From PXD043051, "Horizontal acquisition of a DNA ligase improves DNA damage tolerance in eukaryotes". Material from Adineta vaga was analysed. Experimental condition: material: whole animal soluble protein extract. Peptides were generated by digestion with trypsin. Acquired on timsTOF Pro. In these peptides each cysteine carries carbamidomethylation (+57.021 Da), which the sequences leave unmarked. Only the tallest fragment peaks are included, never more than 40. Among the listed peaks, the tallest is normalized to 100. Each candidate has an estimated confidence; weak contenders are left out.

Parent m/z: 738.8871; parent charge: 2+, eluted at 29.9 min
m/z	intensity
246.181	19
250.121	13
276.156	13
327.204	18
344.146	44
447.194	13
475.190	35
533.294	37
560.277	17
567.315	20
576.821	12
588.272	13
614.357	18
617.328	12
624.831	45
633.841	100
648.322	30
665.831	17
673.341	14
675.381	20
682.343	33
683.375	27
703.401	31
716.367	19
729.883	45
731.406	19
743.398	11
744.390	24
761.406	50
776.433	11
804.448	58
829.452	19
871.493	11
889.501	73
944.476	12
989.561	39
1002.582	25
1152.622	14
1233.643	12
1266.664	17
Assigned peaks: 276.156 -> y2, 533.294 -> y4, 648.322 -> y5, 761.406 -> y6, 889.501 -> y7, 1002.582 -> y8, 567.315 -> y9 2+, 624.831 -> y10 2+, 682.343 -> y11 2+, 344.146 -> b3, 475.190 -> b4, 588.272 -> b5, 716.367 -> b6, 829.452 -> b7, 944.476 -> b8, 665.831 -> b11 2+, 743.398 -> y6-H2O, 871.493 -> y7-H2O, 673.341 -> y11-H2O 2+, 447.194 -> a4, 560.277 -> a5, 729.883 -> precursor-H2O 2+
Putative peptide: IDDMIKLDKEEK
Estimated confidence: 99%
Modified residues: none
Chemical formula: C63H109N15O23S
Monoisotopic mass: 1475.7541 Da
Error: +3.7 ppm
Matched intensity: 56%
Backbone bonds with an ion: 10 of 11
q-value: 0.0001
Measured neutral mass: 1475.760 Da
Stretches of unproven order: K9-E10